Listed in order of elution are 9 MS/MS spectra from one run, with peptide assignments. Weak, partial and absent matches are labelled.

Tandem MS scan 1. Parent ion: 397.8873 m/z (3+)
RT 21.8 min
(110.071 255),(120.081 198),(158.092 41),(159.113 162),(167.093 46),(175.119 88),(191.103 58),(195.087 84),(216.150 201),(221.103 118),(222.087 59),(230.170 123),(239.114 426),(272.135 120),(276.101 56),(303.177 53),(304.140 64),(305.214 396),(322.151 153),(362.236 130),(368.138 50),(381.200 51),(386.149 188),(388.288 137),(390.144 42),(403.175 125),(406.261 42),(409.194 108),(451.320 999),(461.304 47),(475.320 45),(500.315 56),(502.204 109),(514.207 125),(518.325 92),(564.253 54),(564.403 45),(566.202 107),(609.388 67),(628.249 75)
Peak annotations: 110.071 [H immonium] | 221.103 [b2-H2O] | 239.114 [b2] | 276.101 [int(M[Oxidation]Q)] | 305.214 [intact tag] | 322.151 [b3-CH4SO] | 368.138 [b3-H2O] | 386.149 [b3] | 390.144 [int(M[Oxidation]QN)] | 451.320 [y1] | 514.207 [b4] | 564.253 [b5-CH4SO] | 564.403 [y2] | 628.249 [b5]
Proposed peptide: THM[Oxidation]QNIK[TMTpro]
Conf.: 0.99

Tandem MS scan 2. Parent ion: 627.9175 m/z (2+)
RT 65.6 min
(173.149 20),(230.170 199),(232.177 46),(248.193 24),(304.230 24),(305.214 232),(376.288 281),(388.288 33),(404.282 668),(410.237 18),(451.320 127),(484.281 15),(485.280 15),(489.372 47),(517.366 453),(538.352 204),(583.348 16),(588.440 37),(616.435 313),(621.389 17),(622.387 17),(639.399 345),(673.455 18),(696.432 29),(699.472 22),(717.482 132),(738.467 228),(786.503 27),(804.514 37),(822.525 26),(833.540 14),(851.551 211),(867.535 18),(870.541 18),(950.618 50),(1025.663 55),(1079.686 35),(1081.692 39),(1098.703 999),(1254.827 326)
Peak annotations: nothing assigned
Proposed peptide: no confident match

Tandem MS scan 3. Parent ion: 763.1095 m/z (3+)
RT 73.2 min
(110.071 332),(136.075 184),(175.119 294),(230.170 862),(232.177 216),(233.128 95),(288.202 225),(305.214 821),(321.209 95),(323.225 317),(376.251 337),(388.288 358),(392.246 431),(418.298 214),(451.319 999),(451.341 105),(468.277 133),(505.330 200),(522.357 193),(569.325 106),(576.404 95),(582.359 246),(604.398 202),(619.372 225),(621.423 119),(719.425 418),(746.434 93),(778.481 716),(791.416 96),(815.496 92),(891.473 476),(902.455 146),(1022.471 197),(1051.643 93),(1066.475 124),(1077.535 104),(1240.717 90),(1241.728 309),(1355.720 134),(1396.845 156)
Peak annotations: 305.214 [intact tag] | 392.246 [b1] | 451.319 [y1] | 505.330 [b2] | 576.404 [a3] | 582.359 [y2] | 604.398 [b3] | 619.372 [int(GEK[TMTpro])] | 719.425 [b4] | 778.481 [y4] | 891.473 [b6] | 1077.535 [b8] | 1396.845 [y7]
Proposed peptide: [TMTpro]-SLVDGN[Deamidated]GEK[TMTpro]PVMK[TMTpro]
Conf.: 0.90

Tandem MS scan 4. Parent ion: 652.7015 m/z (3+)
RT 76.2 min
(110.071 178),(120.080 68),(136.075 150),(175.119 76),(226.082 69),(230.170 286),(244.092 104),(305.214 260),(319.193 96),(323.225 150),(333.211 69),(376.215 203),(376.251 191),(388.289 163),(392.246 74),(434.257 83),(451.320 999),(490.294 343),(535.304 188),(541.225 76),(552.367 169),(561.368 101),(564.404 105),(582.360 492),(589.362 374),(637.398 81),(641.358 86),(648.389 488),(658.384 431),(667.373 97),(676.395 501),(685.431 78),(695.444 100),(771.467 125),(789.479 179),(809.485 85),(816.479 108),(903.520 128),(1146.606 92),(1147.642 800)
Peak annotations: 226.082 [int(NE-H2O)] | 244.092 [int(NE)] | 305.214 [intact tag] | 376.251 [b1] | 451.320 [y1] | 490.294 [b2] | 561.368 [a3] | 582.360 [y2] | 589.362 [b3] | 658.384 [b4-H2O] | 676.395 [b4] | 695.444 [y3] | 771.467 [b5-H2O] | 789.479 [b5] | 809.485 [y4] | 903.520 [b6] | 1146.606 [b8]
Proposed peptide: [TMTpro]-ANVSINNENLMK[TMTpro] selected as M+1
Conf.: 0.99

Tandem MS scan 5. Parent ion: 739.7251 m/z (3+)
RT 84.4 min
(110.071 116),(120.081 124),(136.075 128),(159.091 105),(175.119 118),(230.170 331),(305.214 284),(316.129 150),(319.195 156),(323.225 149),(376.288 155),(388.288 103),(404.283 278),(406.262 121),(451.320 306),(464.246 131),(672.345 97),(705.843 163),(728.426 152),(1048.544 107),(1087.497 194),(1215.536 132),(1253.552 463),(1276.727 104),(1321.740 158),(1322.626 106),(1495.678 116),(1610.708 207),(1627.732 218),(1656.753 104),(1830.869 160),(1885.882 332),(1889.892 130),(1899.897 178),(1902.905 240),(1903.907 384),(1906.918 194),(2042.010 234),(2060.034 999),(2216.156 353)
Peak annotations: 305.214 [intact tag] | 376.288 [a1] | 404.283 [b1] | 451.320 [y1] | 464.246 [y5-NH3(2+)]
Proposed peptide: [TMTpro]-VQALEEANNDLENK[TMTpro] + a sodium ion in place of a proton (+21.982 Da) (site open)
Conf.: 0.30

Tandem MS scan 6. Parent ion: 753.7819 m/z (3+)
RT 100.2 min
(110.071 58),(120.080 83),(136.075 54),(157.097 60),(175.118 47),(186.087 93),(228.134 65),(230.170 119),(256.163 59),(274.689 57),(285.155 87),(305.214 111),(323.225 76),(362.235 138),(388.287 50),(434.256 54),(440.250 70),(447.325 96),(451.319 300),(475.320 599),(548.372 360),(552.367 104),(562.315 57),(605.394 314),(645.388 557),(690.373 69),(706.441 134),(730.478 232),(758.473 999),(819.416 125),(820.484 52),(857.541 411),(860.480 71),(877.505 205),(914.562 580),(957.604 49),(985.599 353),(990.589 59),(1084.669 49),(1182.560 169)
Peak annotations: 157.097 [int(VG)] | 186.087 [int(GQ)] | 228.134 [int(VGA)] | 274.689 [y2(2+)] | 285.155 [int(VGQ)] | 305.214 [intact tag] | 362.235 [b1] | 440.250 [int(P[Oxidation]GIVG)] | 447.325 [a2] | 451.319 [y1] | 475.320 [b2] | 548.372 [y2] | 605.394 [y3] | 645.388 [b4] | 706.441 [y4] | 730.478 [a5] | 758.473 [b5] | 820.484 [y5] | 857.541 [b6] | 860.480 [y6-NH3] | 877.505 [y6] | 914.562 [b7] | 957.604 [a8] | 985.599 [b8] | 990.589 [y7] | 1084.669 [b9]
Proposed peptide: [TMTpro]-GIP[Oxidation]GIVGAVGQIGNTGPK[TMTpro]
Conf.: 0.75

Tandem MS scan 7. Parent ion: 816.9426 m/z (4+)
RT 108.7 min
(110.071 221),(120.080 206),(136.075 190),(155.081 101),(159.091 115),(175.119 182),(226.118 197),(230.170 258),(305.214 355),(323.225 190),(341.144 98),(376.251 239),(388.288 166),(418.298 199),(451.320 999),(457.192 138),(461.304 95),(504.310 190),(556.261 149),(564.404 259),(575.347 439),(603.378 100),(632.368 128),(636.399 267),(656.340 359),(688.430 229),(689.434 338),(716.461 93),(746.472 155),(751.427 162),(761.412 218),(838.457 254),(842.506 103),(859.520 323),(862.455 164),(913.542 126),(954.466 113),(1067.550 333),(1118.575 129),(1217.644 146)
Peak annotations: 305.214 [intact tag] | 376.251 [b1] | 451.320 [y1] | 457.192 [int(PTEE)] | 504.310 [b2] | 556.261 [int(PTEEV)] | 632.368 [b3] | 636.399 [y3] | 751.427 [y4] | 761.412 [b4] | 838.457 [y5] | 862.455 [b5] | 1118.575 [b7] | 1217.644 [b8]
Proposed peptide: [TMTpro]-AQQETQQVPTEEVSLEVLLSN[Deamidated]GQK[TMTpro]
Conf.: 0.90

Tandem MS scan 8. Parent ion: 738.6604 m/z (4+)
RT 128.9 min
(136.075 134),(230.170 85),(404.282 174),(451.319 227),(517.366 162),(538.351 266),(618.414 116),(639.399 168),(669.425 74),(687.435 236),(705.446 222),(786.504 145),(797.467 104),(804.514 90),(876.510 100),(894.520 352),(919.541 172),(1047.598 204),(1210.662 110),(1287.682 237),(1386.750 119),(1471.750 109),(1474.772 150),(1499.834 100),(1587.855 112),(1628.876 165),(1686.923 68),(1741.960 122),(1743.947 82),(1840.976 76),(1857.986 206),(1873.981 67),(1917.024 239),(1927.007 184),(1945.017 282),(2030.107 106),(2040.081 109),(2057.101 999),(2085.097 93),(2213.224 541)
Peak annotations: 136.075 [Y immonium] | 404.282 [b1] | 451.319 [y1] | 517.366 [b2] | 538.351 [y2] | 618.414 [b3] | 639.399 [y3] | 687.435 [b4-H2O] | 705.446 [b4] | 786.504 [b5-H2O] | 797.467 [y5] | 804.514 [b5] | 876.510 [y6-H2O] | 894.520 [y6] | 919.541 [b6] | 1047.598 [b7] | 1210.662 [b8] | 1474.772 [b10] | 1587.855 [b11] | 1628.876 [y13] | 1686.923 [b12] | 1741.960 [y14] | 1743.947 [b13] | 1840.976 [b14-NH3] | 1857.986 [b14] | 1917.024 [a15] | 1927.007 [b15-H2O] | 1945.017 [b15] | 2040.081 [b16-H2O]
Proposed peptide: [TMTpro]-VLTSVDQYLELVGNSLPGTTSK[TMTpro] with a sodium ion in place of a proton (+21.982 Da) (unlocalised)
Conf.: 0.90

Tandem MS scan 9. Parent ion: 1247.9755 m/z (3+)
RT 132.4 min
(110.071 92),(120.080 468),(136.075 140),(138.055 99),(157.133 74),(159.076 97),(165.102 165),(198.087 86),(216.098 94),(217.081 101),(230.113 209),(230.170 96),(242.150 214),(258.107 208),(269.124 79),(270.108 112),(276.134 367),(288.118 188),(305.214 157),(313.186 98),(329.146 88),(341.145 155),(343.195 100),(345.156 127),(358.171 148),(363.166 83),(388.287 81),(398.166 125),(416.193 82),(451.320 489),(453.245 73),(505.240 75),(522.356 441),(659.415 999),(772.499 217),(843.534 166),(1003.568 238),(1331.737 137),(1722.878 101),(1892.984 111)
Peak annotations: 110.071 [H immonium] | 120.080 [F immonium] | 136.075 [Y immonium] | 159.076 [int(SA)] | 198.087 [int(QS-H2O)] | 216.098 [int(QS)] | 217.081 [int(SE)] | 230.113 [int(SAA)] | 242.150 [int(LQ)] | 258.107 [int(QE)] | 270.108 [int(EAS-H2O)] | 276.134 [b2] | 288.118 [int(EAS)] | 305.214 [intact tag] | 313.186 [int(ALQ)] | 329.146 [int(QEA)] | 343.195 [int(SAAI)] | 345.156 [b3-H2O] | 358.171 [int(QSAA)] | 363.166 [b3] | 416.193 [b4-H2O] | 451.320 [y1] | 505.240 [b5] | 522.356 [y2] | 659.415 [y3] | 772.499 [y4] | 843.534 [y5] | 1003.568 [y6] | 1331.737 [y9] | 1722.878 [y12] | 1892.984 [y14]
Proposed peptide: FQSAAIGALQEASEAYLVGLFEDTNLC[Carbamidomethyl]AIHAK[TMTpro]
Conf.: 0.90

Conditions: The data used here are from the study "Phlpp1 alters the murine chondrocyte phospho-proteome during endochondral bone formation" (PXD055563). The sample was sourced from Mus musculus. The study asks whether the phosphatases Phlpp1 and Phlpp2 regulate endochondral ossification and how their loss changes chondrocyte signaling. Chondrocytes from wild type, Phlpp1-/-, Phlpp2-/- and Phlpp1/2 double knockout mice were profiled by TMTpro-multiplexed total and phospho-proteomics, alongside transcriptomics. Sample details: material: chondrocytes; extract: total protein (unenriched); fraction: 06. The proteins underwent trypsin digestion. Data acquired on Orbitrap Fusion Lumos.